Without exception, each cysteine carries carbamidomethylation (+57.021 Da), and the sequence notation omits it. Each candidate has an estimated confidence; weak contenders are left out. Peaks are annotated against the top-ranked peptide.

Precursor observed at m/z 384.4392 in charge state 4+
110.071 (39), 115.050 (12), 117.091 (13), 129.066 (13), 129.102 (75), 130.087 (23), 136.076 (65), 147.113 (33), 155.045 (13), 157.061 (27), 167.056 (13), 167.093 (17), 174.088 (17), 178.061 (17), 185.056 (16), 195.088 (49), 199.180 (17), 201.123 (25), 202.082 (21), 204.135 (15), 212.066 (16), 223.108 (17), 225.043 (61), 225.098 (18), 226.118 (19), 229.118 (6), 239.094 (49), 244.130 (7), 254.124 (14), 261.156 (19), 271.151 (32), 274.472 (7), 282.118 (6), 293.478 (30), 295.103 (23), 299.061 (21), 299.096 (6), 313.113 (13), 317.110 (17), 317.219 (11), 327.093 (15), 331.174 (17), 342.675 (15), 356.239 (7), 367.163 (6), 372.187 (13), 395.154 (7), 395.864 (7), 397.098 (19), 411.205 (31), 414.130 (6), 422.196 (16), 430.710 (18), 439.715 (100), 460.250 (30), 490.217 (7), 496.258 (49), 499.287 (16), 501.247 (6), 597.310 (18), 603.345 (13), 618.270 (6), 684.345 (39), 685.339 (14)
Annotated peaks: y8^2 (439.715) | y1-H2O (129.102) | y9^2 (496.258) | imm H (110.071) | y6 (684.345) | y1 (147.113) | y7^2 (411.205) | y4 (460.250) | y8^3 (293.478) | y1-NH3 (130.087) | b2 (202.082) | y2 (261.156) | y8-H2O^2 (430.710) | y5 (597.310) | y9^3 (331.174) | internal-SND (317.110) | a2 (174.088) | b2-NH3 (185.056) | y6^2 (342.675) | y3-NH3 (372.187) | y7^3 (274.472) | y2-NH3 (244.130) | b3-NH3 (299.096) | b4-NH3 (414.130) | internal-GHS (282.118)
Putative IDs:
- NSNDLIGHSHAQNK, probability 99%
PTMs: none | Elemental formula: C62H99N23O23 | Monoisotopic mass: 1533.7284 Da | Share of listed intensity explained: 47% | Bonds covered: 9 of 13 | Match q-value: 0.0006 | Protein match: 7-cyano-7-deazaguanine synthase (queC, O25356) | Protein positions: 78-91 | Residues whose order the peaks leave open: N1-S2, N3-L5, A11-Q12

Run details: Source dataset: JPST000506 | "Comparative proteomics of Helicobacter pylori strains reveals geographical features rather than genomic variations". Recorded for this sample: organism: Helicobacter pylori. The proteins had been digested by trypsin.